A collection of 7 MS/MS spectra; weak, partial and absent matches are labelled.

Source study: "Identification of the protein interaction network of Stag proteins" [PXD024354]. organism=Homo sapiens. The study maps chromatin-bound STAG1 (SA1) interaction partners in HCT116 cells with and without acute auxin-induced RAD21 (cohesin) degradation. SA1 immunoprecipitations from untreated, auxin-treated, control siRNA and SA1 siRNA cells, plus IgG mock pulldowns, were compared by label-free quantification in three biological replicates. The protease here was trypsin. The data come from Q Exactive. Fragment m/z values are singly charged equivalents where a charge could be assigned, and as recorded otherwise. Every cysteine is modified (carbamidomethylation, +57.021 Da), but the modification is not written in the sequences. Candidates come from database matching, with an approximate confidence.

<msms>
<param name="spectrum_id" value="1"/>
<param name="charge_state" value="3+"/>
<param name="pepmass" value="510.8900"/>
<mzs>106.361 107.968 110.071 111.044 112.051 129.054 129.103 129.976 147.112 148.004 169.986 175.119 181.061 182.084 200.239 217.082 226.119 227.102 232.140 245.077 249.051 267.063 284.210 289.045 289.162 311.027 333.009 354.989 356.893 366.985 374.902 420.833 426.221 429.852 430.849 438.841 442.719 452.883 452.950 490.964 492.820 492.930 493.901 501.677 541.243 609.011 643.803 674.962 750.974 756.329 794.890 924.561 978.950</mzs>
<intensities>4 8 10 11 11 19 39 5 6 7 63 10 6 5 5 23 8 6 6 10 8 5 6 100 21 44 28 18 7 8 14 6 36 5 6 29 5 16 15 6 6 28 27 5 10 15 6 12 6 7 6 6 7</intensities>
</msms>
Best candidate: KDEGGGGSSSQDHGGR - 90%
Molecular formula: C57H91N23O27 | Protein: G patch domain-containing protein 8 (GPATCH8, Q9UKJ3) | Position in protein: 769-784 | Neutral mass: 1529.648 Da
Ion assignments:
* 110.071 = imm(H)
* 175.119 = y1
* 226.119 = b2-H2O
* 227.102 = b2-NH3
* 232.140 = y2
* 289.162 = y3
* 426.221 = y4
* 429.852 = y14+++
* 541.243 = y5
* 756.329 = y7

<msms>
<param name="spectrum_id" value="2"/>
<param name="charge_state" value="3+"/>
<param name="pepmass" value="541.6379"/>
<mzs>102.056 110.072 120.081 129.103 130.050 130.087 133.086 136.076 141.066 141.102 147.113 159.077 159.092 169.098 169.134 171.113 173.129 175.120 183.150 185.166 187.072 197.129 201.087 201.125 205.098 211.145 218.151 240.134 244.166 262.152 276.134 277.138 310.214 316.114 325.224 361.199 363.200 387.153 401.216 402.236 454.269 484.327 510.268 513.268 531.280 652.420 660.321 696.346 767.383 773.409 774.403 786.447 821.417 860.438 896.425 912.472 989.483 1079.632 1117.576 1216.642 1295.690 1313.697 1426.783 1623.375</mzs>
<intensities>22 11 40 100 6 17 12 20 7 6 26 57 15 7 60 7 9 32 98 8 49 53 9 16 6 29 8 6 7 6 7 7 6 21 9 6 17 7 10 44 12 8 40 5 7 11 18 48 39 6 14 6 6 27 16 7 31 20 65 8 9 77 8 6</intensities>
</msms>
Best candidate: VPIPVKESIEEPSAK - 99%
Molecular formula: C73H123N17O24 | Protein: U5 small nuclear ribonucleoprotein 200 kDa helicase (SNRNP200, O75643) | Position in protein: 1044-1058 | Neutral mass: 1621.892 Da
Ion assignments:
* 102.056 = imm(E)
* 129.103 = y1-H2O
* 130.087 = y1-NH3
* 147.113 = y1
* 169.134 = a2
* 197.129 = b2
* 201.125 = y2-NH3
* 218.151 = y2
* 310.214 = b3
* 325.224 = internal PVK
* 402.236 = y4
* 454.269 = internal PVKE
* 513.268 = y5-H2O
* 531.280 = y5
* 660.321 = y6
* 773.409 = y7
* 860.438 = y8
* 989.483 = y9
* 1117.576 = y10
* 1216.642 = y11
* 1295.690 = y12-H2O
* 1313.697 = y12
* 1426.783 = y13

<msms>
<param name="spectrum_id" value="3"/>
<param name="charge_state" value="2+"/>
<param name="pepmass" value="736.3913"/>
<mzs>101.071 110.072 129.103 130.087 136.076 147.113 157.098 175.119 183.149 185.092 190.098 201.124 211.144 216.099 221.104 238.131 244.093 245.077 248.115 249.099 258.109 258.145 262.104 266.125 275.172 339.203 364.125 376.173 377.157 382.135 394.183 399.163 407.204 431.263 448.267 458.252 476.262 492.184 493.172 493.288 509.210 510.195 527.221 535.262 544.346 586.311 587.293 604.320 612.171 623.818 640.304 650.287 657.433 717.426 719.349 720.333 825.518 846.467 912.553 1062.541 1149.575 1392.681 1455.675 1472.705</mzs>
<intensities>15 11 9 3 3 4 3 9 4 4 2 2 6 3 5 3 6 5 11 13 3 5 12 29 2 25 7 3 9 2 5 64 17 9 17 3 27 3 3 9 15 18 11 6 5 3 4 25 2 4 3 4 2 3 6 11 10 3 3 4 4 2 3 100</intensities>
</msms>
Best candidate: TSQENSPALLGVQK - 90%
Molecular formula: C62H106N18O23 | Protein: Ankyrin repeat and KH domain-containing protein 1 (ANKHD1, Q8IWZ3) | Position in protein: 735-748 | Neutral mass: 1470.768 Da
Ion assignments:
* 101.071 = imm(Q)
* 129.103 = y1-H2O
* 130.087 = y1-NH3
* 147.113 = y1
* 258.145 = y2-NH3
* 275.172 = y2
* 431.263 = y4
* 448.267 = y9-NH3++
* 544.346 = y5
* 657.433 = y6
* 825.518 = y8
* 912.553 = y9

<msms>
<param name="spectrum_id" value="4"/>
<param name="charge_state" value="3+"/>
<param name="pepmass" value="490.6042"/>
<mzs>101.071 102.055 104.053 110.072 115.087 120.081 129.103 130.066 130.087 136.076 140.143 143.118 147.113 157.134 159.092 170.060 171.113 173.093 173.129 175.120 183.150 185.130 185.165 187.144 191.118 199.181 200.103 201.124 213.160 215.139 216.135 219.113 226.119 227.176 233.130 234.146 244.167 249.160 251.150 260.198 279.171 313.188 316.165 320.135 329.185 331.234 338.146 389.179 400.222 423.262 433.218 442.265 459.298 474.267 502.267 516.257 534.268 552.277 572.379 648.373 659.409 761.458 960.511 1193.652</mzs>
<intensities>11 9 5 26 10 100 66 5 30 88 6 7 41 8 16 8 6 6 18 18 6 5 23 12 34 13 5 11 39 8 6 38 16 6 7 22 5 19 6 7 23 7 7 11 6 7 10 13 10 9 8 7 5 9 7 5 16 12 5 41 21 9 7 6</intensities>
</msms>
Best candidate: KSPGVAAAVAEDGGLK - 55% / SSVAILM[+15.9949]KNLYSK - 5%
The evidence is split between these peptides.
Neutral mass: 1468.791 Da
Ion assignments (first sequence):
* 102.055 = imm(E)
* 129.103 = y1-H2O
* 130.087 = y1-NH3
* 147.113 = y1
* 216.135 = b2
* 260.198 = y2
* 313.188 = b3

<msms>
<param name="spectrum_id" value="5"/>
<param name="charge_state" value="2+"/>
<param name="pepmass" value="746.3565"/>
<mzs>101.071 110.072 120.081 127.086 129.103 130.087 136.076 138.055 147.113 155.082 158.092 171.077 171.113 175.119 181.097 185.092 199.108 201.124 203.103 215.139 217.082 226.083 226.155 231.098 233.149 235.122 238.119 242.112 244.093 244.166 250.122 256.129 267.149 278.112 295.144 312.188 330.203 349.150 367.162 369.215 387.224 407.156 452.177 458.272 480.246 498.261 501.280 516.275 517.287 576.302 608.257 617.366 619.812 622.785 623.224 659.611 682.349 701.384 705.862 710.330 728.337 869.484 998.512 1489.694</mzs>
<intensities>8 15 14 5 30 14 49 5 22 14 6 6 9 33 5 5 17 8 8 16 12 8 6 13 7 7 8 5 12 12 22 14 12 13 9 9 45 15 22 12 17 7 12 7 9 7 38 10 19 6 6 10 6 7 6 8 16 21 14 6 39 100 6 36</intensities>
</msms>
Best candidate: TDYNEPGTIPSAAR - 90%
Molecular formula: C63H98N18O24 | Protein: Msx2-interacting protein (SPEN, Q96T58) | Position in protein: 76-89 | Neutral mass: 1490.698 Da
Ion assignments:
* 136.076 = imm(Y)
* 158.092 = y1-NH3
* 175.119 = y1
* 217.082 = b2
* 238.119 = internal PGT-H2O
* 256.129 = internal PGT
* 369.215 = internal PGTI
* 407.156 = internal YNE
* 501.280 = y5
* 623.224 = b5
* 869.484 = y9
* 998.512 = y10

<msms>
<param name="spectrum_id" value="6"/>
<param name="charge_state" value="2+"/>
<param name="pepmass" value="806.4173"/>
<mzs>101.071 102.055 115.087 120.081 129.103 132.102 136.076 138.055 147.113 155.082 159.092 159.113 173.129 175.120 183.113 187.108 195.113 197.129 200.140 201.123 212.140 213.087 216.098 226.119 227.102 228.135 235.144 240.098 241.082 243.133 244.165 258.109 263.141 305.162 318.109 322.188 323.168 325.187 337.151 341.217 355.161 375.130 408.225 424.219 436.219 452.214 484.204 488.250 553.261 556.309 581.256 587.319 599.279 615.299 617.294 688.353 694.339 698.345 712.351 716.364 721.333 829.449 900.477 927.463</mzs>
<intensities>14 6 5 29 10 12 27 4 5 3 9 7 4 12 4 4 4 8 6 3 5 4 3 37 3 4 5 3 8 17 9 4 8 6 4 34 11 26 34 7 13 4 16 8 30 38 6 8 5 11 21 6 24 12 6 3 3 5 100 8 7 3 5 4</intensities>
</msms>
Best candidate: KERNSTIASHQNAR - 90%
Molecular formula: C64H110N26O23 | Protein: Cytosolic carboxypeptidase 3 (AGBL3, Q8NEM8) | Position in protein: 644-657 | Neutral mass: 1610.820 Da
Ion assignments:
* 101.071 = imm(Q)
* 102.055 = imm(E)
* 175.120 = y1
* 488.250 = y4
* 694.339 = y6-H2O
* 698.345 = b6-H2O
* 712.351 = y6
* 716.364 = b6
* 829.449 = b7
* 900.477 = b8

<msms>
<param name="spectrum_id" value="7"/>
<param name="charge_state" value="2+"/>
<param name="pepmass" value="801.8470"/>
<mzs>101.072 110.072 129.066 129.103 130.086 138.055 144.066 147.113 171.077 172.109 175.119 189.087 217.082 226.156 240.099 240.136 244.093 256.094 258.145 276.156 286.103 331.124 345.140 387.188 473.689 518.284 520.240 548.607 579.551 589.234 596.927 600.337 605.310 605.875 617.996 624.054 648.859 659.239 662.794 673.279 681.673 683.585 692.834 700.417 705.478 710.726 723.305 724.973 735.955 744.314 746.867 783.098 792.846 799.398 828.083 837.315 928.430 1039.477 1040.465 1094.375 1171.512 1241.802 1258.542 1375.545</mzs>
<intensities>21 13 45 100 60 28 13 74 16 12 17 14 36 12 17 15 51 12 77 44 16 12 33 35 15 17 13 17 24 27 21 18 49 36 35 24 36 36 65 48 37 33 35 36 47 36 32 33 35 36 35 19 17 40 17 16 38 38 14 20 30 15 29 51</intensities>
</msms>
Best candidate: AGDTSDQEGHSLEEK - 99%
Molecular formula: C63H99N19O30 | Protein: ETS-related transcription factor Elf-4 (ELF4, Q99607) | Position in protein: 147-161 | Neutral mass: 1601.679 Da
Ion assignments:
* 101.072 = a2
* 110.072 = imm(H)
* 129.066 = b2
* 129.103 = y1-H2O
* 130.086 = y1-NH3
* 147.113 = y1
* 244.093 = b3
* 258.145 = y2-H2O
* 276.156 = y2
* 331.124 = internal SDQ
* 345.140 = b4
* 387.188 = y3-H2O
* 518.284 = y4
* 520.240 = y9-NH3++
* 605.310 = y5
* 792.846 = prec-H2O++
* 799.398 = y7
* 928.430 = y8
* 1039.477 = y9-NH3
* 1171.512 = y10
* 1258.542 = y11